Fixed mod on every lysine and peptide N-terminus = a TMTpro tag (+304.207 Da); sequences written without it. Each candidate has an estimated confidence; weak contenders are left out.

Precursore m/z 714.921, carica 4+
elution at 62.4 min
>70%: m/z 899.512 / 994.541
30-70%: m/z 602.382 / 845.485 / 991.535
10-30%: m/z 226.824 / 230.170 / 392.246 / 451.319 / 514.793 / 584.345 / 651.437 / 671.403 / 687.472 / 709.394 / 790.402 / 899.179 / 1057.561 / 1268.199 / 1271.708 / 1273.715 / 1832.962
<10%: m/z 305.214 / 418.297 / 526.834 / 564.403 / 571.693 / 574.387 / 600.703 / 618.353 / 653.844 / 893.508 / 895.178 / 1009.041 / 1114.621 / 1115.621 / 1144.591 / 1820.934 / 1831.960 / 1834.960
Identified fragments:
- y5, 618.353
- y7, 845.485
- y9, 1057.561
- y10, 1144.591
- b1, 418.297
- b4++, 526.834
- b5++, 584.345
- b7+++, 571.693
- b8+++, 600.703
- b10+++, 671.403
- intact tag, 305.214
Candidates, best first:
* ISKDDLKSPDQVTQTLR (good, 90%)
Chemical formula: C106[13C]21H217N27[15N]6O39 | Explained intensity: 18% | Backbone bonds with an ion: 7 of 16 | Precursor neutral mass: 2855.655 Da

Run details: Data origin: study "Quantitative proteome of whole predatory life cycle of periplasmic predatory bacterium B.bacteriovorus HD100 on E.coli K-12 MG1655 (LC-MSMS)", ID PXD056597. Sample: Bdellovibrio bacteriovorus HD100. Experimental condition: strain: HD100 and K-12 MG1655; material: cell pellet; genotype: wild type; medium: Ca/HEPES buffer. Protease used: trypsin. MS/MS acquired on Orbitrap Fusion Lumos.